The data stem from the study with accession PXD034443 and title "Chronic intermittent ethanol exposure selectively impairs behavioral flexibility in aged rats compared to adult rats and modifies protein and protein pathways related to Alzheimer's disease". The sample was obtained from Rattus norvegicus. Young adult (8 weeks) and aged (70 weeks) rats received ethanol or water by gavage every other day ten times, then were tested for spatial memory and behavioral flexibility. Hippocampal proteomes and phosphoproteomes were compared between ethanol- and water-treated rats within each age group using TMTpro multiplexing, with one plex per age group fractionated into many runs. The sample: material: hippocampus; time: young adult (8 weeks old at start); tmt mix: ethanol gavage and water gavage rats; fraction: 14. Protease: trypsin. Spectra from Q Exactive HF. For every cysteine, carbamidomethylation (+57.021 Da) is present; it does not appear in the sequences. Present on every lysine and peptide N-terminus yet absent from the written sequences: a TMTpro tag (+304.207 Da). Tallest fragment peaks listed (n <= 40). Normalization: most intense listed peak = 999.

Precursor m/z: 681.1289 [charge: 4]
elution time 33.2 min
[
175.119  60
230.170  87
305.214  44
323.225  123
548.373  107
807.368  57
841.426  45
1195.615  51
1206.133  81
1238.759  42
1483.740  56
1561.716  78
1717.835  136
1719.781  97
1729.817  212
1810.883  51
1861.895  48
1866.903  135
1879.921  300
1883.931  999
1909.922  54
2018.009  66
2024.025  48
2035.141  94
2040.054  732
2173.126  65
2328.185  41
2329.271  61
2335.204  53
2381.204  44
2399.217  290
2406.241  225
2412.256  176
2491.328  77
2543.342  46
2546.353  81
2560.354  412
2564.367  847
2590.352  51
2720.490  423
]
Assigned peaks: 305.21 whole tag, 548.37 y2+, 807.37 b4+, 1238.76 y5+, 1483.74 b7+
Peptide candidates:
1. EEEDKEDEEKPK: 90%
Elemental formula: C93[13C]28H197N19[15N]8O41
Theoretical neutral mass: 2720.4862 Da
Error: +0.1 ppm
Explained intensity: 5%
Bonds covered: 3 of 11
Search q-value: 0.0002